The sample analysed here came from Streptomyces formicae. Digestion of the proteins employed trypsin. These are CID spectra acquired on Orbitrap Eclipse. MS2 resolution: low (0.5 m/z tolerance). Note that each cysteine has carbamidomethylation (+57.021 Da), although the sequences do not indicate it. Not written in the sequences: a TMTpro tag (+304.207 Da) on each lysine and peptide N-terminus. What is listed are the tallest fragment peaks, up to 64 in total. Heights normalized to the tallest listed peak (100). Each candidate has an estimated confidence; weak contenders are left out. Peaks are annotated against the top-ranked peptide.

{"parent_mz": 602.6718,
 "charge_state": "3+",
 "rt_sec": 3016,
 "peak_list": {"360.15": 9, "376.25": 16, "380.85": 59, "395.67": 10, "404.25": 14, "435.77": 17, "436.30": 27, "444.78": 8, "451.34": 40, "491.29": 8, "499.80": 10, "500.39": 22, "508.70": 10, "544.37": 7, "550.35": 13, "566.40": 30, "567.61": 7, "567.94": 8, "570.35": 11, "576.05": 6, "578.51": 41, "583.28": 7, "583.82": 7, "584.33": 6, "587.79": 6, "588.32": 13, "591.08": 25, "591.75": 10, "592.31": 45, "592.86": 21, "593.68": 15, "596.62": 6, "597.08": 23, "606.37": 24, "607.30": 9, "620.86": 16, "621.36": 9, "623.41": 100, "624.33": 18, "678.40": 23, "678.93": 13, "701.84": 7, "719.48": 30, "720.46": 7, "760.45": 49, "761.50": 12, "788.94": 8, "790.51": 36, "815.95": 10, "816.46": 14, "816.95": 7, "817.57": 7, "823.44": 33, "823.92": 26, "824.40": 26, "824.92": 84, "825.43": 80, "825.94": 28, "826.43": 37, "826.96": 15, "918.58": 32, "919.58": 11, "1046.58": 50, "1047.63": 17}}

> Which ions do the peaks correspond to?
[(451.34, "y_1"), (566.40, "y_2"), (623.41, "y_3"), (760.45, "y_4"), (380.85, "y_4²⁺"), (444.78, "y_5²⁺"), (508.70, "y_6²⁺"), (544.37, "y_7²⁺"), (701.84, "y_10²⁺"), (404.25, "b_1"), (491.29, "b_2"), (606.37, "b_3"), (719.48, "b_4"), (790.51, "b_5"), (395.67, "b_5²⁺"), (918.58, "b_6"), (1046.58, "b_7"), (592.31, "b_8²⁺"), (620.86, "b_9²⁺"), (678.40, "b_10²⁺"), (588.32, "b_3-H2O"), (583.28, "b_8-H2O²⁺"), (376.25, "a_1"), (578.51, "a_3"), (607.30, "b_3 iso1"), (624.33, "y_3 iso1"), (720.46, "b_4 iso1"), (761.50, "y_4 iso1"), (919.58, "b_6 iso1"), (1047.63, "b_7 iso1")]

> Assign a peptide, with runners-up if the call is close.
VSDLAQQHGDK
How sure: high, 99%
Next best: none found